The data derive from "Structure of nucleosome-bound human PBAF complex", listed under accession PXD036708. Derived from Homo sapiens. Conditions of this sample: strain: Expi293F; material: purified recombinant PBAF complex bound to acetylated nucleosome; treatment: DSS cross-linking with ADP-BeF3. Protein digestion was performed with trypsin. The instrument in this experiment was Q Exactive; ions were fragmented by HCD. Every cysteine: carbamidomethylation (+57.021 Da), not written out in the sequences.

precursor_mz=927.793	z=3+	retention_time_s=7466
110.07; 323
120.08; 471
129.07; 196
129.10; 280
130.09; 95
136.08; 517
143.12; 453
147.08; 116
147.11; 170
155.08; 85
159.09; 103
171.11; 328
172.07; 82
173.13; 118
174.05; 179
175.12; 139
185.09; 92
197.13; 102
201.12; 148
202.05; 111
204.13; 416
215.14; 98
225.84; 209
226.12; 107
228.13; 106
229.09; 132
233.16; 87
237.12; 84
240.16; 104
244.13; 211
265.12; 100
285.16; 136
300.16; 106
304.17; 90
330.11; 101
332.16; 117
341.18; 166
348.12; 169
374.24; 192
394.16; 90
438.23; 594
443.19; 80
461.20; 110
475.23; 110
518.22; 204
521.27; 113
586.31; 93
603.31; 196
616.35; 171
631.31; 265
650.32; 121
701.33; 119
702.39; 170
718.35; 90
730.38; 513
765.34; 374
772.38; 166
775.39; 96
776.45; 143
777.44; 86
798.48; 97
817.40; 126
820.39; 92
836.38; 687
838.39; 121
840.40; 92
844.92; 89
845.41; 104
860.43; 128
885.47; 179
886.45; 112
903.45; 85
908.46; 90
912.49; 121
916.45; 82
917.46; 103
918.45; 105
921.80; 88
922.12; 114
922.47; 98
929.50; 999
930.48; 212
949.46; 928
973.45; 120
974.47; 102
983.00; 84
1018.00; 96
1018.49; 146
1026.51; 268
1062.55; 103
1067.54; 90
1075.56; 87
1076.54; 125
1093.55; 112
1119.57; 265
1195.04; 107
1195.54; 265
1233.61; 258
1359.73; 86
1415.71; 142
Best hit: GLEW[Dioxidation]LVSLYNNNLNGILADEM[Oxidation]GLGK
How sure: strong, 90%
Molecular formula: C122H193N31O41S | Calculated mass: 2780.3691 Da | Explained intensity: 55% | Backbone bonds with an ion: 19 of 24 | Observed mass: 2780.357 Da
Peak identities:
129.10	y1-H2O
130.09	y1-NH3
136.08	immonium Y
143.12	a2
147.11	y1
159.09	immonium W
171.11	b2
172.07	NG internal
173.13	SL-CO internal
201.12	SL internal
204.13	y2
228.13	NL internal
229.09	NN internal
285.16	LNG internal
300.16	b3
304.17	W[Dioxidation]L-CO internal
330.11	EW[Dioxidation]-H2O internal
332.16	W[Dioxidation]L internal
348.12	EW[Dioxidation] internal
374.24	y4
443.19	LEW[Dioxidation]-H2O internal
461.20	LEW[Dioxidation] internal
475.23	y9^2+
518.22	b4
521.27	y5
603.31	a5
631.31	b5
650.32	y6
730.38	b6
765.34	y7
772.38	y8-CH4SO
817.40	b7
836.38	y8
844.92	y16^2+
885.47	y9-CH4SO
912.49	b8-H2O
922.12	precursor-NH3^3+
930.48	b8
949.46	y9
974.47	y18-NH3^2+
983.00	y18^2+
1018.00	y19-NH3^2+
1026.51	y19^2+
1062.55	y10
1093.55	b9
1119.57	y11
1233.61	y12